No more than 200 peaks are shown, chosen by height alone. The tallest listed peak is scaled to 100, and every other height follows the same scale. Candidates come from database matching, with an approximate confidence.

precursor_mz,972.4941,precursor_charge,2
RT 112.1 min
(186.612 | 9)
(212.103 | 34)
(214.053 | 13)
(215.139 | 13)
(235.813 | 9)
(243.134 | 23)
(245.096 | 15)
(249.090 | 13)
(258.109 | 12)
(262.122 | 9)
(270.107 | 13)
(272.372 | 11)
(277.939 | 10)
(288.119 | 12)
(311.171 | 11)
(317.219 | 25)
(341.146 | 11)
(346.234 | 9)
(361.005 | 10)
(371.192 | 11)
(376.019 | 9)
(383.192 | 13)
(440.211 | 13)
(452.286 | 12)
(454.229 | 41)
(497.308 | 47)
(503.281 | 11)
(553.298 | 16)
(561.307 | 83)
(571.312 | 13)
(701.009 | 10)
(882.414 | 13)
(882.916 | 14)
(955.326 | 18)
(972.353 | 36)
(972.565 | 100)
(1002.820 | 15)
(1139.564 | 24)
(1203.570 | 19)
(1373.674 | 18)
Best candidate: LEQTVAVGDGANDLPM(ox)LGK
Chance of being right: 90%
Other contenders: none found
Molecular formula: C82H138N22O30S
Monoisotopic mass: 1942.9670 Da
Precursor error: +3.4 ppm
From protein: Phosphoserine phosphatase (serB, Q8KFZ7)
Residues: 346-364
Precursor neutral mass: 1942.974 Da
Fragment matches:
215.139,a2
243.134,b2
245.096,internal PM(ox)
258.109,internal EQ
317.219,y3
371.192,b3
440.211,internal NDLP
454.229,b4-H2O
497.308,y5-CH4SO
553.298,b5-H2O
561.307,y5
571.312,b5
1139.564,y12-CH4SO
1203.570,y12
1373.674,y14

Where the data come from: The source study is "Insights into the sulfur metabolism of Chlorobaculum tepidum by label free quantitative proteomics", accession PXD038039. The sample under study is from Chlorobaculum tepidum TLS. Experimental condition: material: whole cell lysate; time: 40 hours post incubation. The protease here was trypsin. The technique used to fragment the peptides was HCD.